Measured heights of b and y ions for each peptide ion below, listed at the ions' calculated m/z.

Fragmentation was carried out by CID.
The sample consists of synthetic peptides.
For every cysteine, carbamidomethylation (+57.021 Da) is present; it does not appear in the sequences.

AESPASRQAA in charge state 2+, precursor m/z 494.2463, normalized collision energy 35
161.092 9 y2
201.087 41 b2
288.119 54 b3
289.151 5 y3
302.164 4 y6++
350.690 84 y7++
385.172 72 b4
394.206 100 y8++
414.204 25 b8++
445.252 6 y4
449.723 65 b9++
456.209 15 b5
458.728 5 y9++
532.284 7 y5
543.241 2 b6
603.321 10 y6
699.342 2 b7
700.374 75 y7
787.406 47 y8
827.401 10 b8

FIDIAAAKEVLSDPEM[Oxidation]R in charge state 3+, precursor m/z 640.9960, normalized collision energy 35
274.628 12 y4++
322.154 2 y2
376.187 6 b3
415.742 3 b8++
432.200 14 y7++
451.197 2 y3
480.263 16 b9++
481.734 8 y8++
529.798 73 b10++
546.255 2 y9++
548.250 75 y4
560.308 3 b5
586.340 38 b11++
610.303 1 y10++
629.856 34 b12++
631.345 5 b6
663.277 55 y5
681.340 3 y12++
687.369 58 b13++
702.382 3 b7
716.859 1 y13++
735.896 1 b14++
750.309 100 y6
773.401 1 y14++
800.417 2 b15++
830.477 8 b8
830.914 7 y15++
863.393 29 y7
873.935 6 b16++
887.456 6 y16++
959.520 22 b9
962.461 5 y8
1058.588 35 b10
1171.672 3 b11
1373.731 2 b13

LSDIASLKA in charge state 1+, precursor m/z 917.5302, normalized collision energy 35
316.150 16 b3
331.234 5 y3
418.266 35 y4
429.234 18 b4
489.303 33 y5
500.271 25 b5
587.304 76 b6
602.387 82 y6
700.388 100 b7
717.414 18 y7
804.446 5 y8
828.483 33 b8

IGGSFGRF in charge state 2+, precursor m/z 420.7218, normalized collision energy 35
166.086 70 y1
171.113 36 b2
228.134 11 b3
263.642 5 y4++
307.158 5 y5++
315.166 33 b4
322.187 8 y2
335.669 5 y6++
338.182 17 b7++
364.180 12 y7++
379.209 48 y3
462.235 12 b5
519.256 2 b6
526.277 62 y4
613.309 19 y5
670.331 97 y6
675.357 17 b7
727.352 100 y7

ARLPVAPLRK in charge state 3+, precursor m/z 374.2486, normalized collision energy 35
219.645 12 b4++
228.146 2 b2
257.179 100 y4++
269.179 5 b5++
292.698 34 y5++
303.214 2 y2
304.698 40 b6++
341.230 21 b3
342.232 3 y6++
353.224 3 b7++
416.298 10 y3
438.282 2 b4
487.817 5 b9++
513.351 98 y4
537.351 54 b5
584.388 19 y5
608.388 36 b6

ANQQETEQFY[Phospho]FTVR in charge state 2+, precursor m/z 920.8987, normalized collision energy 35
274.187 4 y2
314.146 5 b3
375.235 22 y3
442.204 11 b4
522.303 66 y4
571.247 16 b5
635.779 5 y9++
672.295 8 b6
700.300 1 y10++
764.329 11 y11++
765.333 82 y5
801.337 20 b7
828.359 36 y12++
885.380 13 y13++
912.402 83 y6
929.396 2 b8
1040.460 20 y7
1076.464 28 b9
1169.503 47 y8
1270.550 100 y9
1319.494 31 b10
1399.593 32 y10
1466.562 16 b11
1527.652 9 y11
1567.610 6 b12
1666.678 9 b13

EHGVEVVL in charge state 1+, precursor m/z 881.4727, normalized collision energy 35
324.130 2 b3
423.199 5 b4
552.241 9 b5
615.371 3 y6
651.310 56 b6
750.378 100 b7
752.430 2 y7

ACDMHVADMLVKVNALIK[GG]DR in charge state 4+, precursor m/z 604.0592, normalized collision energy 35
175.119 2 y1
232.075 5 b2
266.646 3 y3++
290.146 10 y2
308.104 2 b5++
315.182 1 y7+++
323.188 17 y4++
347.102 4 b3
348.205 1 y8+++
357.639 4 b6++
379.730 6 y5++
390.903 1 y9+++
393.157 2 b7++
415.248 3 y6++
423.926 1 y10+++
450.671 4 b8++
457.879 1 b12+++
461.621 4 y11+++
472.270 4 y7++
478.142 8 b4
490.902 7 b13+++
505.301 14 y12+++
516.191 6 b9++
521.804 3 y8++
528.916 5 b14+++
532.284 78 y3
543.643 6 y13+++
552.595 13 b15+++
567.322 7 y14+++
572.733 14 b10++
585.851 16 y9++
590.290 17 b16+++
615.201 4 b5
622.267 6 b11++
627.984 3 b17+++
635.385 37 y10++
645.368 84 y4
646.031 36 y16+++
686.315 4 b12++
689.712 13 y17+++
691.928 25 y11++
708.697 5 b18+++
714.270 5 b6
728.054 2 y18+++
735.849 5 b13++
747.039 7 b19+++
757.448 14 y12++
758.452 9 y5
781.397 21 y19+++
785.307 5 b7
792.870 8 b14++
814.961 13 y13++
828.389 100 b15++
829.489 38 y6
850.480 14 y14++
884.931 68 b16++
900.334 14 b8
941.473 11 b17++
943.532 4 y7
1031.374 8 b9
1042.600 2 y8
1144.458 6 b10
1243.527 14 b11

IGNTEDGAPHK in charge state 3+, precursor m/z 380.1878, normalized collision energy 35
142.589 3 y2++
147.113 2 y1
171.113 8 b2
191.116 3 y3++
226.634 2 y4++
255.145 14 y5++
284.172 2 y2
285.156 2 b3
312.659 11 y6++
386.203 2 b4
427.704 12 y8++
452.262 3 y4
484.725 47 y9++
496.725 4 b10++
509.283 6 y5
513.236 100 y10++
515.246 3 b5
624.310 7 y6
630.273 4 b6
687.294 2 b7
753.353 1 y7

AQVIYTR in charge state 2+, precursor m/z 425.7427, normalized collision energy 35
200.103 52 b2
276.167 4 y2
299.171 35 b3
390.224 4 y6++
412.255 11 b4
439.230 25 y3
552.314 66 y4
575.319 2 b5
651.382 100 y5

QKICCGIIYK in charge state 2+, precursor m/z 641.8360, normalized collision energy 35
310.176 67 y2
423.260 33 y3
913.427 100 y7
1026.511 100 y8